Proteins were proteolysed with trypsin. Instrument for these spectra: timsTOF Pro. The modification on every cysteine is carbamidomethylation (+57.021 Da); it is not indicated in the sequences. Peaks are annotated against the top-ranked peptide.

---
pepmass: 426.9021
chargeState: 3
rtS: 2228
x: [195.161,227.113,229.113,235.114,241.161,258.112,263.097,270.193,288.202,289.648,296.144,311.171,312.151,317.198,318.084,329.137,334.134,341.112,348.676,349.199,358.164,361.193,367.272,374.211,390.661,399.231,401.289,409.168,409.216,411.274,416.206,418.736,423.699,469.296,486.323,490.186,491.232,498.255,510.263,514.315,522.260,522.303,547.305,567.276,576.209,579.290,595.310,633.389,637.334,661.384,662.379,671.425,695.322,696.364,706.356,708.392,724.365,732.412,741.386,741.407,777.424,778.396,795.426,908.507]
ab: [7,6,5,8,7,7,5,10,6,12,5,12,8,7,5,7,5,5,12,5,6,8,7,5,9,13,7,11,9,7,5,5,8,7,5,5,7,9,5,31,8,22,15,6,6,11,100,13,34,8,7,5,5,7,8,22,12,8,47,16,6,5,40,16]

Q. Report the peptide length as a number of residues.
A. Residue count: 11.

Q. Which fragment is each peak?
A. 361.193 -> y2, 498.255 -> y3, 595.310 -> y4, 708.392 -> y5, 795.426 -> y6, 908.507 -> y7, 289.648 -> y4-NH3^2+, 778.396 -> y6-NH3

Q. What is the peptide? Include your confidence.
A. LGAEISLPHWR
Match probability: 99%

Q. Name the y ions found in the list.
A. y2, y3, y4, y5, y6 and y7.

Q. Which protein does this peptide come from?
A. Translocation and assembly module subunit TamA (CCNA_01675, A0A0H3C7Z3), residues 316 to 326.

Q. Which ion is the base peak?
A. The peak at m/z 595.310 belongs to y4, i.e. the last 4 residues (PHWR), charge 1+.